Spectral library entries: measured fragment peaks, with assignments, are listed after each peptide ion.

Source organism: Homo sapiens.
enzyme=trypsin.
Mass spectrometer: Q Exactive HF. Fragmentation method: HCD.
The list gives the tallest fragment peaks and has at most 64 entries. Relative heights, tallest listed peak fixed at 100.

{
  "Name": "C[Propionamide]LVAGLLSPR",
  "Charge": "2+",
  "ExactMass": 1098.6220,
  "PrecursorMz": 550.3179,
  "mass": [84.045,84.081,86.097,87.056,88.040,101.071,102.055,104.017,110.072,120.081,129.102,130.032,130.065,130.087,136.076,143.118,147.059,147.113,155.118,157.133,159.092,173.129,175.119,177.102,183.113,183.150,185.165,187.108,187.144,189.106,197.128,199.181,201.124,228.135,229.118,234.124,235.105,255.146,260.143,262.119,272.173,288.138,342.179,349.188,359.207,387.207,391.161,462.269,472.290,539.294,572.305,585.374,599.352,609.337,642.394,708.407,713.431,812.500,837.444,871.442,873.446,925.591,944.481,979.594],
  "i": [11.2,13.2,100.0,5.4,8.8,7.8,9.7,29.3,19.0,55.0,23.7,5.2,4.2,6.2,20.4,7.4,18.0,11.1,6.6,4.4,13.3,6.2,18.9,7.7,14.7,4.4,4.6,14.1,6.8,7.7,4.8,7.3,13.3,5.5,7.1,20.5,4.8,7.5,86.5,10.9,10.1,43.2,4.1,4.3,9.9,22.0,8.7,5.6,8.5,8.9,15.6,4.7,5.9,16.9,37.2,14.3,68.7,73.1,15.9,8.4,4.7,6.7,4.6,14.4],
  "ion": ["","","imm L/I","","","","","","","","","","","","","","a(1)","","","","","internal LS-CO","y(1)","","internal LS-H2O","","","","","","","","internal LS","internal VAG","","","","y(2)-NH3","a(2)","","y(2)","b(2)","y(3)-NH3","","y(3)","b(3)","","","y(4)","","","y(5)","","","y(6)","","y(7)","y(8)","","","","y(9)","",""]
}
Conf.: 90%

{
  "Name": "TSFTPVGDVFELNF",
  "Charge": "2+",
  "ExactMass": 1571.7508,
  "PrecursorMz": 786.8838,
  "mass": [110.072,120.081,129.103,130.086,136.076,143.118,147.113,159.092,166.086,169.133,173.128,175.119,183.149,187.145,189.087,197.129,201.123,214.118,215.139,221.128,228.134,229.118,243.134,246.076,247.075,249.124,260.143,263.103,272.125,277.120,280.130,318.144,330.180,336.158,369.178,376.187,419.193,437.202,440.251,468.247,505.230,561.273,615.312,633.334,656.353,706.879,744.353,765.362,805.386,835.966,886.437,889.508,904.446,908.445,931.562,971.484,972.483,1015.574,1033.491,1114.622,1136.561,1137.584,1180.552,1229.660],
  "i": [26.9,100.0,16.9,4.5,11.2,4.5,9.9,11.0,14.2,4.4,4.3,14.1,7.6,9.0,6.3,8.2,11.2,8.2,10.4,5.1,11.5,7.1,6.3,12.5,4.4,12.8,8.0,16.0,5.7,15.1,17.5,16.4,4.9,4.8,21.8,6.1,9.6,9.4,4.5,11.1,4.5,6.4,8.9,5.1,6.2,5.1,12.5,6.0,5.9,4.5,6.8,4.5,10.6,5.5,6.3,5.3,6.8,11.0,4.7,4.8,5.7,4.6,4.5,7.7],
  "ion": ["","imm F","","","","","","","y(1)","","","","","","b(2)","","","","","","","","","","","","","y(2)-NH3","internal VGD","","y(2)","b(3)-H2O","","b(3)","internal PVGD","y(3)-NH3","b(4)-H2O","b(4)","","internal PVGDV","y(4)-NH3","","b(6)-H2O","b(6)","","","","","b(8)","","b(9)-H2O","","b(9)","","","","","","b(10)-H2O","","y(10)","","b(11)",""]
}
Conf.: 99%

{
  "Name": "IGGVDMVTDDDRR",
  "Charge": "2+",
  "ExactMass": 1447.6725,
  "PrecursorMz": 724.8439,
  "mass": [101.071,110.072,112.087,120.081,129.102,130.087,136.076,143.118,147.113,171.113,175.119,201.124,228.135,272.126,272.172,299.208,313.212,329.147,331.221,377.190,424.217,428.241,442.230,446.251,460.185,497.271,504.233,543.267,544.246,545.273,554.303,559.249,561.275,561.744,573.272,611.280,639.793,640.286,654.333,659.280,660.347,668.302,672.346,702.830,706.453,707.315,715.840,717.318,741.327,759.340,760.323,777.350,859.391,876.414,888.408,938.058,990.437,1104.478,1105.463,1118.467,1225.656,1274.584,1292.576,1318.586],
  "i": [11.7,20.8,7.8,14.9,33.5,7.4,15.7,6.6,11.5,8.4,52.7,9.0,24.1,5.8,11.3,20.7,10.0,9.5,69.9,6.9,7.4,7.5,12.5,15.4,10.0,6.1,100.0,8.3,5.7,7.1,6.6,12.2,18.2,9.6,13.1,6.9,18.6,9.8,5.9,6.6,7.1,32.5,11.8,6.6,11.7,14.3,34.9,7.7,5.8,6.2,23.7,11.6,13.6,6.0,7.2,7.1,8.6,7.0,15.4,11.5,5.8,9.5,9.9,7.1],
  "ion": ["","","imm R-NH3","","","","","a(2)","","b(2)","y(1)","internal VT","b(3)","internal GVD","","","y(2)-H2O","internal GGVD","y(2)","","b(5)-H2O","y(3)-H2O","b(5)","y(3)","","","y(8)++","y(4)-H2O","y(4)-NH3","a(6)","","","y(4)","y(9)++","b(6)","y(10)++","y(11)++","","b(7)-H2O","y(5)-NH3","","y(12)++","b(7)","","","","precursor-H2O++","","","y(6)-H2O","y(6)-NH3","y(6)","y(7)-NH3","y(7)","b(9)","","y(8)-NH3","y(9)-H2O","y(9)-NH3","b(11)","","","",""]
}
Conf.: 99%